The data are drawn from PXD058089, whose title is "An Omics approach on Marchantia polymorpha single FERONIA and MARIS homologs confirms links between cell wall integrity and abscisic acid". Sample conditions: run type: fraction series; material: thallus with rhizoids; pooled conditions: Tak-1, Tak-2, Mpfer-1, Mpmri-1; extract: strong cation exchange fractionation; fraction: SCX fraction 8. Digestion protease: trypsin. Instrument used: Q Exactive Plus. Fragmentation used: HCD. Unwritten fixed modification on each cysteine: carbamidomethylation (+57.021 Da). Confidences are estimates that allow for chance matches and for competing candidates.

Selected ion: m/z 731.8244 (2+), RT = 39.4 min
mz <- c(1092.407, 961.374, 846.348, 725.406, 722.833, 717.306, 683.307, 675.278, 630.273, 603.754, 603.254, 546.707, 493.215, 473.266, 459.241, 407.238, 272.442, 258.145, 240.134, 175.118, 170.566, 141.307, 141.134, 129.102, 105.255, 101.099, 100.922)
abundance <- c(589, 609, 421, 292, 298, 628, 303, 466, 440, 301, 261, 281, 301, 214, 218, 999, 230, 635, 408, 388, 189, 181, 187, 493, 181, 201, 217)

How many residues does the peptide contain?
Length: 13 residues.

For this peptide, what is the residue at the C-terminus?
It is arginine (R).

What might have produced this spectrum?
LGSLMDESHASCR
Probability: 0.99

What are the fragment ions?
175.118 y1+
240.134 b3-H2O+
258.145 b3+
493.215 y4+
546.707 y9++
603.254 y10++
603.754 y10++ M+1
630.273 y5+
675.278 y12++
717.306 y6+
846.348 y7+
961.374 y8+
1092.407 y9+

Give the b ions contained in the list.
b3.

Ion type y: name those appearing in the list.
y1, y4, y5, y6, y7, y8, y9, y10 and y12.

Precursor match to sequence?
The calculated m/z comes out at 731.8243, for an error of +0.1 ppm.

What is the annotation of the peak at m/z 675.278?
At m/z 675.278: y12++, corresponding to the last 12 residues (GSLMDESHASCR), charge 2+.